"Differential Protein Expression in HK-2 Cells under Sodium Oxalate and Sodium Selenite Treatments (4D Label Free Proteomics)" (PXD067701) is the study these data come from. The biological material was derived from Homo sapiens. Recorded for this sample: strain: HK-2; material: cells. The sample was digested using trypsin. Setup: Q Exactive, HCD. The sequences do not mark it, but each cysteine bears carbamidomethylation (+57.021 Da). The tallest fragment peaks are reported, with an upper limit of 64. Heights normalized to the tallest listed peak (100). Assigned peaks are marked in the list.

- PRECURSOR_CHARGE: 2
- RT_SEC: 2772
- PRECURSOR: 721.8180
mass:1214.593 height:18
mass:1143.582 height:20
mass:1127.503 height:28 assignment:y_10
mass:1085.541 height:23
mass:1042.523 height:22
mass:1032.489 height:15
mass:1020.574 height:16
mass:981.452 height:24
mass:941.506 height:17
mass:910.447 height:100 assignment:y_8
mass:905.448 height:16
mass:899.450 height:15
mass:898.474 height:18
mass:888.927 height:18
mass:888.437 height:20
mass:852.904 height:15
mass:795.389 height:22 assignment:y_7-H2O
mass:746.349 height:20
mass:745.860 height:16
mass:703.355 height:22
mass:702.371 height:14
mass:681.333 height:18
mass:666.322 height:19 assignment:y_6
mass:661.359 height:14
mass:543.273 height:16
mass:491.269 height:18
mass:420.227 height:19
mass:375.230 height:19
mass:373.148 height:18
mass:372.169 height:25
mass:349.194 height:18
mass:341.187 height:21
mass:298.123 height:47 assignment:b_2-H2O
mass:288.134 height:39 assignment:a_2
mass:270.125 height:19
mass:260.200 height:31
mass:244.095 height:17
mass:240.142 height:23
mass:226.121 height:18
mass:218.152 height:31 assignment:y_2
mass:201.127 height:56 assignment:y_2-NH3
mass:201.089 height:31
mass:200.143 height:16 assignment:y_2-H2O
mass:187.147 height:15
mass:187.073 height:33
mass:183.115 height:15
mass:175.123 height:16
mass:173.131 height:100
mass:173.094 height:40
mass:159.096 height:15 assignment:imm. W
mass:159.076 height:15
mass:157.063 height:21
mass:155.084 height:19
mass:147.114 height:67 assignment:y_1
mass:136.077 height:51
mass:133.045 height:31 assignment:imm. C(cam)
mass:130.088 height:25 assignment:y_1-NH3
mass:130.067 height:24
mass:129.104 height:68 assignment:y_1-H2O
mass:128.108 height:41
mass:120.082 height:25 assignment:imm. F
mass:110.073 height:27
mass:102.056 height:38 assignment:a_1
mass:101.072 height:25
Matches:
1. EWGCPFMETSAK - 99%
Calculated mass: 1441.6006 Da
Neutral mass: 1441.621 Da
Termini: one end was not made by the enzyme
Residues the ladder does not order: E1-W2, G3-C4, P5-F6, M7-S10